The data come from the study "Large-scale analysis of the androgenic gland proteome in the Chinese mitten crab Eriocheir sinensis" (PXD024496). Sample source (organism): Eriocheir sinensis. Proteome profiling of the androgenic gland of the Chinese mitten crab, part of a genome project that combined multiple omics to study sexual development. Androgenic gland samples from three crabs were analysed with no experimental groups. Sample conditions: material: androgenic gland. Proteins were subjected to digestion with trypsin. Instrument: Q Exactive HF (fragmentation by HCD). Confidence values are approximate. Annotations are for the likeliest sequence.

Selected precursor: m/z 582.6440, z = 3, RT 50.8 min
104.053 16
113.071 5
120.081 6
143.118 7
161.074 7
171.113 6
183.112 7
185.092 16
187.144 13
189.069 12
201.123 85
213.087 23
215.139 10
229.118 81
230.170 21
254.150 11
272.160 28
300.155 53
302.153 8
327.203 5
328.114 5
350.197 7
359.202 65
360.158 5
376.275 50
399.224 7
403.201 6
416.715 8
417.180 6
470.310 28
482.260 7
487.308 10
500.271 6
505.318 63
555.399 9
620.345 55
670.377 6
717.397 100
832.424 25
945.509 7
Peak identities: y1 +K[+229.1629] at 376.275, y2 +E at 505.318, y3 +D at 620.345, y4 +P at 717.397, y4^2 at 359.202, y5 +D at 832.424, y5^2 at 416.715, y6 +I at 945.509, b2 +DL at 229.118, b3 +A at 300.155, b4 +V at 399.224, b5 +T at 500.271, b7 +LG at 670.377, y2-H2O at 487.308, y4-H2O^2 at 350.197, b5-H2O at 482.260, a2 at 201.123, a3 at 272.160, int AV-CO at 143.118, int GM-CO at 161.074, int AV at 171.113, int DP-CO at 185.092, int TL-CO at 187.144, int GM at 189.069, int DP at 213.087, int TL at 215.139, int LGM at 302.153, int DPD at 328.114, int MID at 360.158, int TLGM at 403.201, int GMID at 417.180, imm(M) at 104.053, tag ion at 230.170
Candidate: DLAVTLGMIDPDEK[+229.1629] 99%
Modifications: a TMT 6/10/11-plex tag on K14; Formula: C73[13C]4H129N16[15N]O26S; Monoisotopic mass: 1744.9120 Da; Error: -1.0 ppm; Intensity explained: 92%; Protein: 1-Cys peroxiredoxin (PRX6, C5H3W2); Location: 104-117; Neutral mass: 1744.910 Da